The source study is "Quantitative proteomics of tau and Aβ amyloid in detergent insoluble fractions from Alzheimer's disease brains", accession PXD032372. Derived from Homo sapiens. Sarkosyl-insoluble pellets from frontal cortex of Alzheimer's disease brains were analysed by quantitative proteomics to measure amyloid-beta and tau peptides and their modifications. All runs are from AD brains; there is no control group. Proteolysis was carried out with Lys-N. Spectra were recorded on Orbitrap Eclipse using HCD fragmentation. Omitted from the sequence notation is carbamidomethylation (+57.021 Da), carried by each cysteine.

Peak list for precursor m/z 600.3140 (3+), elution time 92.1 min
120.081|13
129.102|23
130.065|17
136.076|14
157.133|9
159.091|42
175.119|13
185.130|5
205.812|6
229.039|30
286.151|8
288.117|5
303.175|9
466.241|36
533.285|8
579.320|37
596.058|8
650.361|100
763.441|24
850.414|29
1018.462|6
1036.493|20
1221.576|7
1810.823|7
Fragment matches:
* 175.119 = y1 +R
* 303.175 = y2 +Q
* 466.241 = y3 +Y
* 579.320 = y4 +I
* 650.361 = y5 +A
* 763.441 = y6 +I
* 533.285 = b4
* 850.414 = b7 +TTD
* 1036.493 = b8 +W
* 286.151 = y2-NH3
* 1018.462 = b8-H2O
* 157.133 = int(IA-CO)
* 185.130 = int(IA)
* 120.081 = F immonium
* 136.076 = Y immonium
* 159.091 = W immonium
Match: KWFATTDWIAIYQR
How sure: 0.99
PTMs: none | Chemical formula: C87H123N21O21 | Bonds covered: 8 of 13 | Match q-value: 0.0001 | Residues whose order the peaks leave open: K1-A4, T5-D7